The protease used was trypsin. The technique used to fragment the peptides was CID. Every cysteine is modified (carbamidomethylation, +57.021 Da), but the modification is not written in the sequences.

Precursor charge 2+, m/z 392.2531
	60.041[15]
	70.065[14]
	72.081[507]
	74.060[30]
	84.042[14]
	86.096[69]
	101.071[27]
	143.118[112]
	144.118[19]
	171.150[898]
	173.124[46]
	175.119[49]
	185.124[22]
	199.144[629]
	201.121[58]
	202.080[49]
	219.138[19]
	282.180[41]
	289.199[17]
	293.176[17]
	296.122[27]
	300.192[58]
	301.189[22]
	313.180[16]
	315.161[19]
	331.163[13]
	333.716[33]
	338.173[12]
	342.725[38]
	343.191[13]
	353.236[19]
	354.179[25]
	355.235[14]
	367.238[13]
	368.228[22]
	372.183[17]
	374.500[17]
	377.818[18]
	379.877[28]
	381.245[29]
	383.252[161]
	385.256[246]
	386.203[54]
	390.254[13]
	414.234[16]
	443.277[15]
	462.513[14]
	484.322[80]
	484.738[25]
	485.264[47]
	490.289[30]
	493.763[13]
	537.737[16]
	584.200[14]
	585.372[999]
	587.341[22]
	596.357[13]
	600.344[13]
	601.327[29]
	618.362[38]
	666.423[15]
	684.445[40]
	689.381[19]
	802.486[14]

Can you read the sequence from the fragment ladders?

Since the precursor at m/z 392.2531 has charge 2+, its neutral mass is 782.492 Da.

Series: y; read from: C-terminus; start: water plus a proton (19.018):
y1 175.119: +156.101 = R
y3 385.256: +210.137 = a gap (could be L/I + P, in either order)
y4 484.322: +99.066 = V
y5 585.372: +101.050 = T
y6 684.445: +99.073 = V
From the last y ion to the whole peptide (MH+): 99.05 = V

b ions in order from the N-terminus, measured from a proton (1.007):
b2 199.144: +198.137 = a mass that would fit V + V
b3 300.192: +101.048 = T

The steps fix VVTV[210.137]R, where a mass stands for residues that they leave open.

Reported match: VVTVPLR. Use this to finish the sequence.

210.137 = PL (calculated 210.137)
Total: 782.501 Da calculated, 782.492 Da from the precursor.

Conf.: fairly confident, 90%
Fragment assignments:
585.372 → y5
171.150 → a2
199.144 → b2
72.081 → immonium V
385.256 → y3
383.252 → p-H2O^2+
484.322 → y4
86.096 → immonium L/I
300.192 → b3
175.119 → y1
282.180 → b3-H2O
684.445 → y6
342.725 → y6^2+
333.716 → y6-H2O^2+
74.060 → immonium T
381.245 → b4-H2O
368.228 → y3-NH3
666.423 → y6-H2O
70.065 → immonium P